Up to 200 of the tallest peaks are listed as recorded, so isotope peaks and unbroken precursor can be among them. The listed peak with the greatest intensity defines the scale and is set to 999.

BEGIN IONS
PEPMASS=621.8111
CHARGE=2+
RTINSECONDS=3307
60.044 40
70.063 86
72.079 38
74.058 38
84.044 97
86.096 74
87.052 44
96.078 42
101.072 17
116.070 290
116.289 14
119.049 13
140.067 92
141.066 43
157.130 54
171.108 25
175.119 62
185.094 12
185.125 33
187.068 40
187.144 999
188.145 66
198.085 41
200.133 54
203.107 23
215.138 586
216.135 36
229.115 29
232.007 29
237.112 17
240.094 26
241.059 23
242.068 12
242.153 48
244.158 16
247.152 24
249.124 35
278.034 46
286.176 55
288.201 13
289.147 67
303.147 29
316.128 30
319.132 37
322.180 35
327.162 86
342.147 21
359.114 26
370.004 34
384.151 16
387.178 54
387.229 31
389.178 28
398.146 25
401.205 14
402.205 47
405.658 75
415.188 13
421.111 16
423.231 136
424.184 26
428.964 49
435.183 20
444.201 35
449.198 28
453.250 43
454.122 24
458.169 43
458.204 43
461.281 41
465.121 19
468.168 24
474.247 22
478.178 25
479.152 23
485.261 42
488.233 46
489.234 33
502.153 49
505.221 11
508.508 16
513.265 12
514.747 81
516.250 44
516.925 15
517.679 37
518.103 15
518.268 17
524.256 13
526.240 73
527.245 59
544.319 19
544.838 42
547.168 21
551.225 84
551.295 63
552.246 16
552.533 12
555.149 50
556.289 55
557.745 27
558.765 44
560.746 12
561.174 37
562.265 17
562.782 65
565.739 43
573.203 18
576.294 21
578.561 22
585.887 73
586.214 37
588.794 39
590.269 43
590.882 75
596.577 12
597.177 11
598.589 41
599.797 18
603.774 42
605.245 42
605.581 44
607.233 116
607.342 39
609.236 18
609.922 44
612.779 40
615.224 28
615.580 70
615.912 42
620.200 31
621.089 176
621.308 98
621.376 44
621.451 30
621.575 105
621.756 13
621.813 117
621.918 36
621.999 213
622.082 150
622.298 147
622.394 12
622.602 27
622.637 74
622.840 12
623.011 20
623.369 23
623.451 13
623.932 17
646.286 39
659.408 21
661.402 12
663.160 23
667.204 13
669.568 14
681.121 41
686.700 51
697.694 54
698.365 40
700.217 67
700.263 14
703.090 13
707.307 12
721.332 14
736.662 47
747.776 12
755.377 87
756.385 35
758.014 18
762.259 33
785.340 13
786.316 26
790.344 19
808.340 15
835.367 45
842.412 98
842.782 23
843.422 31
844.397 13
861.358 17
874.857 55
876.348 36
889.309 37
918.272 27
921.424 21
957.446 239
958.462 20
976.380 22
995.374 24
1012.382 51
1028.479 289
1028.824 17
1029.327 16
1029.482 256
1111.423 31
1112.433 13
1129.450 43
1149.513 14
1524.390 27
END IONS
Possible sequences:
1. TLADSGFQTFR - almost certain
Modified residues: none | Elemental formula: C55H83N15O18 | Calculated monoisotopic mass: 1241.6041 Da | Precursor error: +2.9 ppm | Explained intensity: 35% | Bond coverage: 9 of 10 | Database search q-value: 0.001 | Peptide ends: one end was not made by the enzyme | Stretches of unproven order: T1-L2
Fragment matches: 60.044 = imm(S), 84.044 = imm(Q-17), 86.096 = imm(L/I), 175.119 = y1, 187.144 = a2, 188.145 = a2 M+1, 215.138 = b2, 249.124 = internal TF, 286.176 = b3, 401.205 = b4, 423.231 = y3, 488.233 = b5, 514.747 = y9^2, 551.295 = y4, 562.782 = y10-17^2, 621.813 = precursor^2, 698.365 = y5, 755.377 = y6, 756.385 = y6 M+1, 842.412 = y7, 843.422 = y7 M+1, 921.424 = b9, 957.446 = y8, 1028.479 = y9, 1029.482 = y9 M+1

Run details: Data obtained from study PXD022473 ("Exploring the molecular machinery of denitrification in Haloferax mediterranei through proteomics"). The sample was prepared from Haloferax mediterranei ATCC 33500. The sample: strain: R-4 (ATCC 33500); material: membrane fraction (detergent micelles); genotype: wild type; treatment: anaerobic with 50 mM nitrate (denitrifying); time: 6 days anaerobic incubation; medium: 20% salt water with 0.5% yeast extract; extract: Triton X-100 solubilised membrane proteins; method: reversed-phase peptide LC, positive ESI QTOF, Auto MS/MS. Proteolysis was carried out with trypsin. Tandem mass spectra were obtained by CID.